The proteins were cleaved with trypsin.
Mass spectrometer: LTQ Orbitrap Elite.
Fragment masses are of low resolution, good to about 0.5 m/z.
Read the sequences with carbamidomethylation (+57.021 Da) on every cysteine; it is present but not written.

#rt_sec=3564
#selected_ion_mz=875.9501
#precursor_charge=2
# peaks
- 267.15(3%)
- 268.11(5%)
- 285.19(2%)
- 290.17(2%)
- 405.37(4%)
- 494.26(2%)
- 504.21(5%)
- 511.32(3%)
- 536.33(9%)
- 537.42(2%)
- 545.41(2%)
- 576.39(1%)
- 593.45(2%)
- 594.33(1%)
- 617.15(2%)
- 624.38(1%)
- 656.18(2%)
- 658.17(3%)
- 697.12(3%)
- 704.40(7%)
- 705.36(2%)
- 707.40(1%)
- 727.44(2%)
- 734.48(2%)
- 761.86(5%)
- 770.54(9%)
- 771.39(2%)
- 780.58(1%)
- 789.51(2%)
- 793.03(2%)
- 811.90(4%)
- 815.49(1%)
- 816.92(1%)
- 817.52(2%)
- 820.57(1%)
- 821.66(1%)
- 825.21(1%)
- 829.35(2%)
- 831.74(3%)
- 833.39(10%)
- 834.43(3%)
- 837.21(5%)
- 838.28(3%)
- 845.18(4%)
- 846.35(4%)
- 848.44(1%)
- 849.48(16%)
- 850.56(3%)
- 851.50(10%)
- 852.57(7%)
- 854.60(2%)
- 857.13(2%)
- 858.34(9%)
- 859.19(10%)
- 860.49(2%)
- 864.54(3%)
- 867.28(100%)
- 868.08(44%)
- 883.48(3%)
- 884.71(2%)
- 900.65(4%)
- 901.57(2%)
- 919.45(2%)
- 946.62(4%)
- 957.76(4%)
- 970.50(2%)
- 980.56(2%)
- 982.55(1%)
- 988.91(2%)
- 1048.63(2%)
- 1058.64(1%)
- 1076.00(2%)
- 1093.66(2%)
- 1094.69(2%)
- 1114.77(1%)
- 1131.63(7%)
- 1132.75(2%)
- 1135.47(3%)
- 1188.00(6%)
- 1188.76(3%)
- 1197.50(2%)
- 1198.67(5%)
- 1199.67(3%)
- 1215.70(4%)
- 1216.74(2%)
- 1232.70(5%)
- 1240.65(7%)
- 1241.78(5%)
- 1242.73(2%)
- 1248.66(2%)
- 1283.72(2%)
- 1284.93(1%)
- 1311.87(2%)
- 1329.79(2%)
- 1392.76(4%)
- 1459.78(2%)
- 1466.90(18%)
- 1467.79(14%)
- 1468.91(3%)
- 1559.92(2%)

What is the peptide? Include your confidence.
1) QRPEFLEWELFTR (confidence 99%)

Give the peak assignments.
267.15 [b_2-H2O]; 268.11 [b_2-NH3]; 285.19 [b_2]; 405.37 [y_3-H2O]; 511.32 [b_4]; 536.33 [y_4]; 537.42 [y_4+i]; 833.39 [y_6-H2O]; 851.50 [y_6]; 852.57 [y_6+i]; 867.28 [precursor-H2O^2]; 883.48 [b_7-NH3]; 900.65 [b_7]; 901.57 [b_7+i]; 980.56 [y_7]; 1198.67 [b_9-NH3]; 1199.67 [b_9-NH3+i]; 1215.70 [b_9]; 1216.74 [b_9+i]; 1240.65 [y_9]; 1241.78 [y_9+i]; 1466.90 [y_11]; 1467.79 [y_11+i]